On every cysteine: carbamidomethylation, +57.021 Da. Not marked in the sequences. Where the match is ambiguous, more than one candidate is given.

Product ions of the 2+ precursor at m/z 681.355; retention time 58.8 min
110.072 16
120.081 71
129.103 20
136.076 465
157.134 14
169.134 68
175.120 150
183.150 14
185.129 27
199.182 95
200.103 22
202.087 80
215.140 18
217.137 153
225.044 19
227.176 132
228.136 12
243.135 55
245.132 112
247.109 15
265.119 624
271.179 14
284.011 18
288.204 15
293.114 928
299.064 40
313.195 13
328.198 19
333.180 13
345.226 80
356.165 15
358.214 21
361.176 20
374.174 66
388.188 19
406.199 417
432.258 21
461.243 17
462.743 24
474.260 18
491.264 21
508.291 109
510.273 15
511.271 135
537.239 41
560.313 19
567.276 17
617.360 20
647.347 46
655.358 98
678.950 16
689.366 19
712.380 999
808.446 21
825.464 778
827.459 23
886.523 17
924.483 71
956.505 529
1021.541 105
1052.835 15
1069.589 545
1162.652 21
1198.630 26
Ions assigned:
- 120.081: immonium F
- 136.076: immonium Y
- 175.120: y1
- 215.140: internal EL-28
- 217.137: internal LM-28
- 243.135: internal EL
- 245.132: internal LM
- 265.119: a2
- 271.179: y2-17
- 288.204: y2
- 293.114: b2
- 328.198: y3-17
- 345.226: y3
- 356.165: internal ELM-18
- 358.214: internal LML
- 374.174: internal ELM
- 388.188: b3-18
- 406.199: b3
- 491.264: y4-17
- 508.291: y4
- 537.239: b4
- 655.358: y5
- 712.380: y6
- 825.464: y7
- 956.505: y8
- 1069.589: y9
- 1198.630: y10
Ranked matches:
1) YELMLGFYGIR: very high, 99%
PTMs: none
Chemical formula: C65H96N14O16S
Matched intensity: 83%
Protein: Opioid growth factor receptor (OGFR, Q9NZT2)
Observed mass: 1360.695 Da
Stretches of unproven order: none

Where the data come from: Sample origin: Homo sapiens. Method used for fragmentation: HCD.